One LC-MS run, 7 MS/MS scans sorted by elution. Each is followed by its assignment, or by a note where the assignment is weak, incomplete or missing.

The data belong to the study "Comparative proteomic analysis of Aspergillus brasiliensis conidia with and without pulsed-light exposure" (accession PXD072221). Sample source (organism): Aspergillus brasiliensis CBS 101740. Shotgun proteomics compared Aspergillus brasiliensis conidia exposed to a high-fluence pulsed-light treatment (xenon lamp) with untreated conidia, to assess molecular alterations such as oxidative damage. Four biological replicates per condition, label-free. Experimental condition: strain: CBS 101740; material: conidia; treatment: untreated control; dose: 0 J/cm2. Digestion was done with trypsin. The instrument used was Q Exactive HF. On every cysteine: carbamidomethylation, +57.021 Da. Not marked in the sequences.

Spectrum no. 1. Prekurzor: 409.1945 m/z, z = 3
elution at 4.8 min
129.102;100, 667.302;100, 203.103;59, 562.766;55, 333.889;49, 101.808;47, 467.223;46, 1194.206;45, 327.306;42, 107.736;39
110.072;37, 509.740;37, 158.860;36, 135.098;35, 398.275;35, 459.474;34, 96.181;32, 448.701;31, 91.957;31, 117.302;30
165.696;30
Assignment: TEAEKAEYER
Chance of being right: 90%
Chemical formula: C51H80N14O21; Taxon: Aspergillus brasiliensis
Peaks accounted for: {"a2": 203.103, "y3": 467.223, "y9^2+": 562.766, "y5": 667.302}

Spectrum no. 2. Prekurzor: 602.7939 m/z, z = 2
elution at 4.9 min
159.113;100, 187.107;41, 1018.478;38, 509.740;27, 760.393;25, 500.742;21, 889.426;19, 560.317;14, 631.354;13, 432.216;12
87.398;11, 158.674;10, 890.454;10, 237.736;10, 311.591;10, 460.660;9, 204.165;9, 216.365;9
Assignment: SVEEEAKQER
Chance of being right: 99%
Chemical formula: C48H81N15O21; Taxon: Aspergillus brasiliensis
Peaks accounted for: {"a2": 159.113, "b2": 187.107, "y3": 432.216, "y8-18^2+": 500.742, "y8^2+": 509.740, "y4": 560.317, "y5": 631.354, "y6": 760.393, "y7": 889.426, "y8": 1018.478}

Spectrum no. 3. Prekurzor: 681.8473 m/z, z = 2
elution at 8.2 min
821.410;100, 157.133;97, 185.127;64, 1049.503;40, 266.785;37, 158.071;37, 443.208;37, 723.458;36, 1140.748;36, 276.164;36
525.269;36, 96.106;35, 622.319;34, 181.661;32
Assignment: ALEEVSNKTSER
Chance of being right: 90%
Chemical formula: C55H95N17O23; Taxon: Aspergillus brasiliensis
Peaks accounted for: {"a2": 157.133, "b2": 185.127, "b4": 443.208, "y9^2+": 525.269, "y7": 821.410, "y9": 1049.503}

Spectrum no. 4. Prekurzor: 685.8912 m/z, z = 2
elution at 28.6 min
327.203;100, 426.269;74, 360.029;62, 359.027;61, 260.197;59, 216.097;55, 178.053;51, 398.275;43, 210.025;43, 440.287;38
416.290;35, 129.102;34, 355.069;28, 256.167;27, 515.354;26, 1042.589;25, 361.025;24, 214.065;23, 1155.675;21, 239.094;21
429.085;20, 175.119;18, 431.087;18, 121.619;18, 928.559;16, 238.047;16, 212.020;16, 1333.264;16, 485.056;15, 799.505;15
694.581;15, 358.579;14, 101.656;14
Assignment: SQINEQLAAIKR
Chance of being right: 99%
Chemical formula: C58H103N19O19; Taxon: Aspergillus brasiliensis
Peaks accounted for: {"y1": 175.119, "b2": 216.097, "y3": 416.290, "y7": 799.505, "y8": 928.559, "y9": 1042.589, "y10": 1155.675}

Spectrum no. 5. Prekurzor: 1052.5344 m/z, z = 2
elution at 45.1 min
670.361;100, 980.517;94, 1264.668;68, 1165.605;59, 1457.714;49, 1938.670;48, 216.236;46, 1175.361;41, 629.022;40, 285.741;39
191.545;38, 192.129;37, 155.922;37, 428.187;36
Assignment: QGQNGAANVVNAPGGVPGLNNR
Chance of being right: 60%
Peaks accounted for: {"b4": 428.187, "y6": 670.361, "y10": 980.517, "y12": 1165.605, "y13": 1264.668}

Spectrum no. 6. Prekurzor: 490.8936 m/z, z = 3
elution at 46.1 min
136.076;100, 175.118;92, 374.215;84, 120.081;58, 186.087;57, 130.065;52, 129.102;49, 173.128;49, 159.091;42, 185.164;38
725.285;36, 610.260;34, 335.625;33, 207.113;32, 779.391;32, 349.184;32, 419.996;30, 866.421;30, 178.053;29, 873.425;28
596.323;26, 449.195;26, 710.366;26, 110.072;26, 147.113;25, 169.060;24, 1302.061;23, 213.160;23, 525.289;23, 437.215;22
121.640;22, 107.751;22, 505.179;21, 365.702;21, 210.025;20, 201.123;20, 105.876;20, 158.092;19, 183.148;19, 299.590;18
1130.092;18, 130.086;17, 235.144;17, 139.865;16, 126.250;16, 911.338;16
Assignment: LVSPYWDCTSSR
Chance of being right: 90%
Chemical formula: C64H95N17O21S; Taxon: Aspergillus brasiliensis
Peaks accounted for: {"Y immonium": 136.076, "y1-17": 158.092, "W immonium": 159.091, "y1": 175.118, "a2": 185.164, "b2": 213.160, "y3": 349.184, "y5": 610.260, "y6": 725.285}
Probably co-isolated: ANLLSVYNAAAHAR, charge 3, m/z 490.93; its peaks: b2 186.087, y5 525.289, y6 596.323, y7 710.366, y8 873.425

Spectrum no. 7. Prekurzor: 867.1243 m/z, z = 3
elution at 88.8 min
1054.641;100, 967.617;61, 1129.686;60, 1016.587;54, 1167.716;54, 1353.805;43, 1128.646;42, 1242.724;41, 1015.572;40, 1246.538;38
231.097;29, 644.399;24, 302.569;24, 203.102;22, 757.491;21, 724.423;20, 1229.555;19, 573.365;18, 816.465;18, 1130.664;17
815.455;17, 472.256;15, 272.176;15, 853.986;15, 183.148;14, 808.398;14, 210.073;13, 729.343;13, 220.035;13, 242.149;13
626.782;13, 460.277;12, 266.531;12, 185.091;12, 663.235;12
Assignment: TETSEDEIAGNVWISPLLALELAK
Chance of being right: 90%
Chemical formula: C116H187N27O40; Taxon: Aspergillus brasiliensis
Peaks accounted for: {"int. SP": 185.091, "a2": 203.102, "b2": 231.097, "int. IAG": 242.149, "y4": 460.277, "y5": 573.365, "y6": 644.399, "b6": 663.235, "y7": 757.491, "y9": 967.617, "y10": 1054.641, "y11": 1167.716, "b12": 1246.538, "y12": 1353.805}